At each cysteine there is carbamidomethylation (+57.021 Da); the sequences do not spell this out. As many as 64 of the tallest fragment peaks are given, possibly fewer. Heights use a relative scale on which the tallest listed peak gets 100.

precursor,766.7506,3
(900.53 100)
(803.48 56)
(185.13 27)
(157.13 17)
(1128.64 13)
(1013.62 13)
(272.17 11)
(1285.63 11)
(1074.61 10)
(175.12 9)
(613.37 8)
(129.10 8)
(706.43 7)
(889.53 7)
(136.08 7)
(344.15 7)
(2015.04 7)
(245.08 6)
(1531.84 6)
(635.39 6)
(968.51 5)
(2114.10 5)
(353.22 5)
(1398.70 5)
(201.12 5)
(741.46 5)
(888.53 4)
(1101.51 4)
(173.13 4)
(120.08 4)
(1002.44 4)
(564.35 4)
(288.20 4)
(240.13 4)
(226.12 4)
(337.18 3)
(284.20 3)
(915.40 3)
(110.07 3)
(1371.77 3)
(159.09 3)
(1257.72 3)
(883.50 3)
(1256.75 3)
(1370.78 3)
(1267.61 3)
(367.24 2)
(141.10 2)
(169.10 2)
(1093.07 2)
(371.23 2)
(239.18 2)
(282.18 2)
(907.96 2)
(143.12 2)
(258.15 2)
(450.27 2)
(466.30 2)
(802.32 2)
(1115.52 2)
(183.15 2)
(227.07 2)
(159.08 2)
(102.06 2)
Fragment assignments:
| m/z | ion |
|---|---|
| 102.06 | imm E |
| 136.08 | imm Y |
| 141.10 | internal PA-CO |
| 157.13 | a(2) |
| 169.10 | internal PA |
| 173.13 | internal SI-CO |
| 175.12 | y(1) |
| 185.13 | b(2) |
| 201.12 | internal SI |
| 227.07 | internal ED-H2O |
| 240.13 | internal PAA |
| 245.08 | internal ED |
| 258.15 | internal AVS |
| 284.20 | b(3) |
| 353.22 | b(4)-H2O |
| 371.23 | b(4) |
| 450.27 | internal PPAAL |
| 466.30 | b(5)-H2O |
| 564.35 | y(4) |
| 635.39 | y(5) |
| 706.43 | y(6) |
| 803.48 | y(7) |
| 883.50 | y(8)-NH3 |
| 900.53 | y(8) |
| 907.96 | y(16)++ |
| 1013.62 | y(9) |
| 1093.07 | y(20)++ |
| 1128.64 | y(10) |
| 1256.75 | y(11) |
| 1267.61 | b(12)-H2O |
| 1285.63 | b(12) |
| 1370.78 | y(12) |
| 1398.70 | b(13) |
| 2015.04 | y(18) |
| 2114.10 | y(19) |
Best hit: IAVSIEDEANKDLPPAALLYR
Est. probability: 99%
Precursor error: +1.4 ppm | Backbone bonds with an ion: 15 of 20 | Protein match: Constitutive coactivator of PPAR-gamma-like protein 1 (FAM120A, Q9NZB2) | Residues: 583-603 | Organism: Homo sapiens | Precursor neutral mass: 2297.230 Da | Order taken from the database: E6-A9, L18-Y20

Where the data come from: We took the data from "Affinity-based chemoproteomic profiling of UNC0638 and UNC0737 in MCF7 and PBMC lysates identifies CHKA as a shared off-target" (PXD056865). Sample organism: Homo sapiens. Conditions of this sample: strain: MCF7; material: whole cell lysate; extract: affinity pull-down on immobilised UNC0965 (biotinylated UNC0638). Protein cleavage by trypsin. Instrument | Q Exactive. Multiply charged fragments may be listed at their singly charged m/z, since the data were charge-deconvoluted.